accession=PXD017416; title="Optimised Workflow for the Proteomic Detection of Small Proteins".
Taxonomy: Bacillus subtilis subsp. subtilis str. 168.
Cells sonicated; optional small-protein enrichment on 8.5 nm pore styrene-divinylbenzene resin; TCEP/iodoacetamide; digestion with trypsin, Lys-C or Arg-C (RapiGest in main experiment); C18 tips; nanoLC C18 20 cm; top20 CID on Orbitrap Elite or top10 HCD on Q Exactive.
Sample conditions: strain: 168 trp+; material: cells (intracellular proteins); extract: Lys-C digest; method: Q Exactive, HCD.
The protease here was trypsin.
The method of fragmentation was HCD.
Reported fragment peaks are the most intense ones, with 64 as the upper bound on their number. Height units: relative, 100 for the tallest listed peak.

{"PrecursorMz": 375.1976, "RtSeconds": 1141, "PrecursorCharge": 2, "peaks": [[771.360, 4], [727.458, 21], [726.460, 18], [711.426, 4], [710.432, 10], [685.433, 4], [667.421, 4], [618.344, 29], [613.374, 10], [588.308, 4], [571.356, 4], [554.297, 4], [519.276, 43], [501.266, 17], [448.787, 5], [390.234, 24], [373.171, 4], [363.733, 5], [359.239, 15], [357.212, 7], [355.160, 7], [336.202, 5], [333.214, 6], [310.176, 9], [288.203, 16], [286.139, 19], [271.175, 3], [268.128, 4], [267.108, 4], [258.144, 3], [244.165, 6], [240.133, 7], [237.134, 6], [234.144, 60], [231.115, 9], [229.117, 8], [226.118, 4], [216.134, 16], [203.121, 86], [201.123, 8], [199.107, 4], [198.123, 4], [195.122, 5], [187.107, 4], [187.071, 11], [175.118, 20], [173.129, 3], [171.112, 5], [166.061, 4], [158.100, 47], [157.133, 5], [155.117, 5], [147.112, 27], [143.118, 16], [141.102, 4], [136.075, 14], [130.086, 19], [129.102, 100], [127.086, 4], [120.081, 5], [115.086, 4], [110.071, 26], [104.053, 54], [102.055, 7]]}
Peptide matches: {"MVEGVSK": "99%"}
Chemical formula: C31H56N8O11S | Calculated mass: 748.3789 Da | Error: +2.3 ppm | Intensity explained: 60% | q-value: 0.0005 | Observed mass: 748.381 Da | Peptide ends: one end was not made by the enzyme
Explained peaks: 102.055 imm E, 104.053 imm M, 129.102 y1-H2O, 130.086 y1-NH3, 147.112 y1, 187.071 int EG, 187.107 y4-NH3++, 201.123 int VE-CO, 203.121 a2, 216.134 y2-H2O, 229.117 int VE, 231.115 b2, 234.144 y2, 268.128 int VEG-H2O, 286.139 int VEG, 333.214 y3, 373.171 int EGVS, 390.234 y4, 501.266 y5-H2O, 519.276 y5, 618.344 y6